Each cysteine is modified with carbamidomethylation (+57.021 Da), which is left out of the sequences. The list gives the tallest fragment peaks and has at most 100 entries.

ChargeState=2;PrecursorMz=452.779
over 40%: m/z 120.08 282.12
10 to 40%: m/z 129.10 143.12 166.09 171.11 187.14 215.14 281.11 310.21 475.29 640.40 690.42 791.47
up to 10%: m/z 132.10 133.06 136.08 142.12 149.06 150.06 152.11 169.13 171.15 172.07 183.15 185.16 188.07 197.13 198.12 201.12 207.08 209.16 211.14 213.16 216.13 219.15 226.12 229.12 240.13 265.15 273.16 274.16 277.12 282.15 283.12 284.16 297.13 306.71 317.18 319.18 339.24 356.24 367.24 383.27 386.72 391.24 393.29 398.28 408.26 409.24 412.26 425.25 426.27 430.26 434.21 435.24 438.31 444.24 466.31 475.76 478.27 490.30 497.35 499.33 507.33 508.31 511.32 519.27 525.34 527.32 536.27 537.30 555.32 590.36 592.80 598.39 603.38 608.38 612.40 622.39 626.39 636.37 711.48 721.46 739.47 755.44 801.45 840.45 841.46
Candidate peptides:
#1 ITSKPIVF [99%]
Bond coverage: 7 of 7; Source protein: Signal recognition particle receptor subunit alpha (SRPRA, P08240); Taxon: Homo sapiens; Precursor neutral mass: 903.543 Da
Fragment matches: imm(F) 120.08, y1 166.09, a2 187.14, y4 475.29, b6 640.40, y7 791.47, int(PIV) 310.21, y6 690.42, b2 215.14, int(PI) 211.14, y2 265.15, int(PI-28) 183.15, b7 739.47, int(SK) 216.13, b5 527.32, int(KPIV) 438.31, b6-18 622.39, b7-18 721.46, y5 603.38, int(SK-18) 198.12, int(TSK) 317.18, int(IV-28) 185.16, a5 499.33, b2-18 197.13, int(SKPI) 426.27, int(KPI) 339.24, b4 430.26, a7 711.48, int(IV) 213.16, b3-18 284.16, b4-18 412.26, a6 612.40

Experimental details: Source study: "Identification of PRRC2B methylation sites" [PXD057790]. Species of origin: Homo sapiens. Sample conditions: strain: HEK 293T; extract: chymotrypsin digest. Cleaved with chymotrypsin. Mass spectrometer Q Exactive, fragmentation HCD.